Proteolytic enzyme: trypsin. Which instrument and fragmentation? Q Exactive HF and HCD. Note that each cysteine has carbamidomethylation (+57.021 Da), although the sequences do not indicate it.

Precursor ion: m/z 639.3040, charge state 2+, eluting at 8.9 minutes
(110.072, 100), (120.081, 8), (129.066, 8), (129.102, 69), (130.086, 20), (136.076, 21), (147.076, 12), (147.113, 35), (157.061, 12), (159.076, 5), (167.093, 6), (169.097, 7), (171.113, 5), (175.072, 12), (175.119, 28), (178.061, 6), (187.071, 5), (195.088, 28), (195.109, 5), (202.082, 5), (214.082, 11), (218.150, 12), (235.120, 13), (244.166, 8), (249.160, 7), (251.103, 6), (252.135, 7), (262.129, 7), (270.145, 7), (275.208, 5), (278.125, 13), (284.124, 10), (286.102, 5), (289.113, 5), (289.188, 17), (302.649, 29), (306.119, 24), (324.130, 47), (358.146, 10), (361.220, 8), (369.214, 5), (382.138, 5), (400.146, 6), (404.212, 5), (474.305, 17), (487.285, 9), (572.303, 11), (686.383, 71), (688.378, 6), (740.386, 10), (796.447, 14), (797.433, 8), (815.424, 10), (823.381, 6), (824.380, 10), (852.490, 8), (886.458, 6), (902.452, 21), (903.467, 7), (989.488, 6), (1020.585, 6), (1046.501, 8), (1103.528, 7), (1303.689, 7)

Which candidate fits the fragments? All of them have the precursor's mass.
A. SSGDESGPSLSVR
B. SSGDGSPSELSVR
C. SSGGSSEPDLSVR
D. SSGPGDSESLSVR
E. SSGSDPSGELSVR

Answer: C

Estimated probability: 0.99
Matched peaks: {"686.383": "y6", "175.119": "y1", "902.452": "y8", "474.305": "y4", "157.061": "b2-H2O", "147.076": "a2", "175.072": "b2", "214.082": "b3-H2O", "572.303": "y5-NH3", "815.424": "y7", "1046.501": "y10", "361.220": "y3", "1103.528": "y11", "989.488": "y9", "289.113": "b4", "202.082": "internal SGG"}